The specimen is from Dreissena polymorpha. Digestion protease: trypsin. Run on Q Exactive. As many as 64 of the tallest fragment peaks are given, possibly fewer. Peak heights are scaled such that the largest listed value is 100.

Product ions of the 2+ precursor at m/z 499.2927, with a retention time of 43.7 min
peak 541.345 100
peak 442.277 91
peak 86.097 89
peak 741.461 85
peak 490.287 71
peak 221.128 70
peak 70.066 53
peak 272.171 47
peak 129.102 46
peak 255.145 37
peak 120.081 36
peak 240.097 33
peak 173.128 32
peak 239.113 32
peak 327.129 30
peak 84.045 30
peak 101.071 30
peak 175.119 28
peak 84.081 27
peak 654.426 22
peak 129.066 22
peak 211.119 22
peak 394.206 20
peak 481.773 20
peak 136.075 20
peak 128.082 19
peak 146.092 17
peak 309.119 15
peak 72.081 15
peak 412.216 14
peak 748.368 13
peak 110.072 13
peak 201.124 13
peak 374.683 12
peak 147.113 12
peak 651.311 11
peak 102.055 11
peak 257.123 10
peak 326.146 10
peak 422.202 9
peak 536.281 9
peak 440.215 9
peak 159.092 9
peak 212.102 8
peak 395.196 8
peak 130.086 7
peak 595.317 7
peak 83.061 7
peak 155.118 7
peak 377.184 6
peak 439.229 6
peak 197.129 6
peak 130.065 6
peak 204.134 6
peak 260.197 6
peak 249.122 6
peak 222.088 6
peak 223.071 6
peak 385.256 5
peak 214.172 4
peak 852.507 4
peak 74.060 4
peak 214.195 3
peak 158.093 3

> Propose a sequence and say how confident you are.
QQSIVGIPR (prob. 99%)

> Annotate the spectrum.
70.066 P immonium, 72.081 V immonium, 84.045 Q-NH3 immonium, 86.097 L/I immonium, 101.071 a1, 158.093 y1-NH3, 173.128 int SI-CO, 175.119 y1, 201.124 int SI, 239.113 b2-H2O, 240.097 b2-NH3, 255.145 y2-NH3, 257.123 b2, 272.171 y2, 326.146 b3-H2O, 327.129 b3-NH3, 385.256 y3, 439.229 b4-H2O, 440.215 b4-NH3, 442.277 y4, 490.287 precursor-H2O^2, 541.345 y5, 595.317 b6-H2O, 654.426 y6, 741.461 y7

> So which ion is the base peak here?
m/z: 541.345 | Ion: y5 | Description: the last 5 residues (VGIPR), charge 1+

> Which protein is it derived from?
Enoyl reductase (ER) domain-containing protein (DPMN_012866, A0A9D4S1U4), residues 289 to 297.

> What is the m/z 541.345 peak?
mz=541.345; ion=y5; description=the last 5 residues (VGIPR), charge 1+